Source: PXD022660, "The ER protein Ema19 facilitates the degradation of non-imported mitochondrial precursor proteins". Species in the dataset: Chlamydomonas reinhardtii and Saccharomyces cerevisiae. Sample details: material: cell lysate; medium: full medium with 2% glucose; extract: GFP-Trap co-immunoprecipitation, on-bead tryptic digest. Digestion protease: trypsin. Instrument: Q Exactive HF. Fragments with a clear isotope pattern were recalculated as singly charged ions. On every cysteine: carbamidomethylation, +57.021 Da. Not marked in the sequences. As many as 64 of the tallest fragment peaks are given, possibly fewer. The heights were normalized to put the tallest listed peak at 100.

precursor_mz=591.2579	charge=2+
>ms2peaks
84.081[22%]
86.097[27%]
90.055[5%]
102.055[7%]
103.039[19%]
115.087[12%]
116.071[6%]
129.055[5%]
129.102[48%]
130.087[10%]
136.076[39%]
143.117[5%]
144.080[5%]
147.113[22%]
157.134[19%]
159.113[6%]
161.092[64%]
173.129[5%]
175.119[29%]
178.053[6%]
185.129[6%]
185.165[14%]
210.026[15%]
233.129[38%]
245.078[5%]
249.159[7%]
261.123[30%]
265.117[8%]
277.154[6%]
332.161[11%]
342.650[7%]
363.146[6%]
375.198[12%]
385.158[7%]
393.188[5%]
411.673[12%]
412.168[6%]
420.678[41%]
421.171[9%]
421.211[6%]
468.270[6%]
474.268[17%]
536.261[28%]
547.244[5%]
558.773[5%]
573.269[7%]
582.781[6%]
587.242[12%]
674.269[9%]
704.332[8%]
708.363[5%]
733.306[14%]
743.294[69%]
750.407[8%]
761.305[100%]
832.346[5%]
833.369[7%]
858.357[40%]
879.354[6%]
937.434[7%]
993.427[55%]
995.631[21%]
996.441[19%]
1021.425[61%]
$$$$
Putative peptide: ADRDESSPYAA
Probability: 99%
Mods: none
Matched intensity: 53%
Measured neutral mass: 1180.501 Da
Assignments:
761.31	b7
743.29	b7-H2O
161.09	y2
1021.43	b9
993.43	a9
420.68	b8-H2O++
858.36	b8
136.08	Imm-Y
233.13	int PY-CO
261.12	int PY
587.24	b5
332.16	int PYA
421.17	b8-NH3++
674.27	b6
102.06	Imm-E
421.21	y4
245.08	int DE
90.06	y1